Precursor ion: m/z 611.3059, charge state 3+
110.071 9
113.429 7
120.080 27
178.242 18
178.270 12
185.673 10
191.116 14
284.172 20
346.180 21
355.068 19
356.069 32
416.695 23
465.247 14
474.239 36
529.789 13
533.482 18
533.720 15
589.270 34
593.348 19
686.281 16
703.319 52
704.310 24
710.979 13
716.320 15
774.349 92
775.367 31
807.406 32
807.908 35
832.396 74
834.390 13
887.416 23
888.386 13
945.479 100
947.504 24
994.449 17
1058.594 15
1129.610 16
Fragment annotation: 945.479 is b8; 774.349 is y7; 832.396 is b7; 703.319 is y6; 474.239 is y4; 807.908 is y14²⁺+i; 589.270 is y5; 807.406 is y14²⁺; 120.080 is immonium F; 416.695 is b7²⁺; 887.416 is y8; 346.180 is y3; 686.281 is y6-NH3; 1129.610 is b10; 191.116 is a2; 529.789 is b9²⁺
Matches: {"FANDRVEIIANDQGNR": "99%"}
PTMs: none; Precursor mass error: -0.8 ppm; Intensity explained: 63%; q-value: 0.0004; Observed mass: 1830.896 Da; Specificity: one end was not made by the enzyme; Stretches of unproven order: F1-A2, N3-E7, G14-R16

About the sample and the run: Proteins were proteolysed with trypsin. Peptide fragmentation: HCD.